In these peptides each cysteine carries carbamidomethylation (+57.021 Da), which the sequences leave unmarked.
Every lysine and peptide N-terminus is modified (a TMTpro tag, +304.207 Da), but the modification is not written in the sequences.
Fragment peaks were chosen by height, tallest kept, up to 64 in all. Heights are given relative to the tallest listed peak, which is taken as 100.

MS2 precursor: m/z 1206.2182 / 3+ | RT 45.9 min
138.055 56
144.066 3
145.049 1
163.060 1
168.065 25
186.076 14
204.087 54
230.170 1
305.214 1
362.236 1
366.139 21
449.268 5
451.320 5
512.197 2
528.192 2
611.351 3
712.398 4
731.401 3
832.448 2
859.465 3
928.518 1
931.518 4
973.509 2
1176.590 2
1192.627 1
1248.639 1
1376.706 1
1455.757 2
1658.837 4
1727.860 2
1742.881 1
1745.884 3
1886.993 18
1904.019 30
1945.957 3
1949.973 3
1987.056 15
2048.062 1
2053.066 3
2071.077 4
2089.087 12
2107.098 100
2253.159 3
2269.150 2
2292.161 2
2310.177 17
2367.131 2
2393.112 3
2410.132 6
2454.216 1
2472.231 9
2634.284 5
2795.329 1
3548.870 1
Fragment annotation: y1 +K at 451.320; y2 +C at 611.351; y3 +T at 712.398; y4 +F at 859.465; y5 +N at 973.509; y10 at 1455.757; b1 +G at 362.236; b2 +S at 449.268; b5 +PGQ at 731.401; b6 +T at 832.448; b7 +V at 931.518; b9 +NF at 1192.627; HexNAc fragment oxonium at 138.055; HexNAc fragment oxonium at 144.066; HexNAc-2H2O oxonium at 168.065; HexNAc-H2O oxonium at 186.076; HexNAc oxonium at 204.087; HexHexNAc oxonium at 366.139; HexHexNAcFuc oxonium at 512.197; Hex2HexNAc oxonium at 528.192; Y0 at 1904.019; Y1 at 2107.098; Y1+Fuc at 2253.159; Y2 at 2310.177; Y3 at 2472.231; Y4 at 2634.284; whole tag at 305.214
Interpretation: GSPGQTVNFTCK plus an N-glycan near 1712 Da; its composition is open, taking the precursor as the M+1 isotope peak (0.90)

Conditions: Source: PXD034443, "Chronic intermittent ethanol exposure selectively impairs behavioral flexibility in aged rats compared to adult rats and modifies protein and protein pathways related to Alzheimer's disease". The origin of the sample is Rattus norvegicus. Conditions of this sample: material: hippocampus; time: aged (70 weeks old at start); tmt mix: ethanol gavage and water gavage rats; fraction: 4. Proteins were digested with trypsin. Mass spectrometer: Q Exactive HF.